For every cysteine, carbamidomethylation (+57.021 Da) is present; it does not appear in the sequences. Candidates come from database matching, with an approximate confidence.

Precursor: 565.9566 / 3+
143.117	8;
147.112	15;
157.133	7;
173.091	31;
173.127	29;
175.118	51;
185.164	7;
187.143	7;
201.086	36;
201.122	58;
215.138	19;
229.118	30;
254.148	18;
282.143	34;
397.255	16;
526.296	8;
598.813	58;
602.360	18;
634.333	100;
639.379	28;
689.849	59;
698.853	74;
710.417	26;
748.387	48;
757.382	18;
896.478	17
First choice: EAVEAGDKDAALEHLK (high)
PTMs: none; Chemical formula: C72H118N20O27; Mass error: +0.3 ppm; Intensity explained: 78%; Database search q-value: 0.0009; Neutral mass: 1694.848 Da; Order not shown by the fragments: E1-A2, G6-K8, D9-A10, H14-L15
Fragment assignments:
| m/z | ion |
|---|---|
| 147.112 | y1 |
| 173.091 | a2 |
| 201.086 | b2 |
| 201.122 | VE-CO internal |
| 229.118 | VE internal |
| 282.143 | b3-H2O |
| 397.255 | y3 |
| 526.296 | y4 |
| 598.813 | y11++ |
| 634.333 | y12++ |
| 639.379 | y5 |
| 689.849 | y13-H2O++ |
| 698.853 | y13++ |
| 710.417 | y6 |
| 748.387 | y14++ |
| 896.478 | y8 |

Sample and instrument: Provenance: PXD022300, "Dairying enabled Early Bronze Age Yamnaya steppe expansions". Conditions of this sample: organism: Homo sapiens; material: dental calculus (ancient). Protease: trypsin. Mass spectrometer used: Q Exactive HF.